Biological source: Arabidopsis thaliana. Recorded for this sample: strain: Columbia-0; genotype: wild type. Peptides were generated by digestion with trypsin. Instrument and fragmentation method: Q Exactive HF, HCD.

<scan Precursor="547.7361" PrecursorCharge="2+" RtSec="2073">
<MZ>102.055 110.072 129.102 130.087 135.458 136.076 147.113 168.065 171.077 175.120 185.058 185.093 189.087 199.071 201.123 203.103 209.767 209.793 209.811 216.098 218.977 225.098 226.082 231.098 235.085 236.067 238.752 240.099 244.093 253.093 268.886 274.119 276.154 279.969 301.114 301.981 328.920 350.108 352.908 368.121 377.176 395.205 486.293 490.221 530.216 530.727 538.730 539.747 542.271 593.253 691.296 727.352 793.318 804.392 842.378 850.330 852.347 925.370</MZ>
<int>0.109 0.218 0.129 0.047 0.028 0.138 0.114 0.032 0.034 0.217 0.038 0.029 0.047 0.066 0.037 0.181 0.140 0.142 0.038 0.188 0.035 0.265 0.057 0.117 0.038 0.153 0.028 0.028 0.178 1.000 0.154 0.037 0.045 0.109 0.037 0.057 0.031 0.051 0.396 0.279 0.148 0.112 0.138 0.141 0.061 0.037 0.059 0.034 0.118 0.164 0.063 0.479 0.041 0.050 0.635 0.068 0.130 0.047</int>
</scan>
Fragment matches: 175.120 -> y1 +R, 395.205 -> y3 +GY, 542.271 -> y4 +F, 727.352 -> y6 +GQ, 842.378 -> y7 +D, 490.221 -> y8^2 +H, 253.093 -> b2 +DH, 368.121 -> b3 +D, 235.085 -> b2-H2O, 350.108 -> b3-H2O, 225.098 -> a2, 538.730 -> precursor-H2O^2, 301.114 -> int(DGQ), 110.072 -> Imm-H, 136.076 -> Imm-Y
Sequences that fit:
- DHDGQFGYR, confident, 99%
Modifications: none; Precursor mass error: -0.1 ppm; Intensity explained: 50%; Backbone bonds with an ion: 6 of 8; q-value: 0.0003; Neutral mass: 1093.458 Da; Residues the ladder does not order: G4-Q5, G7-Y8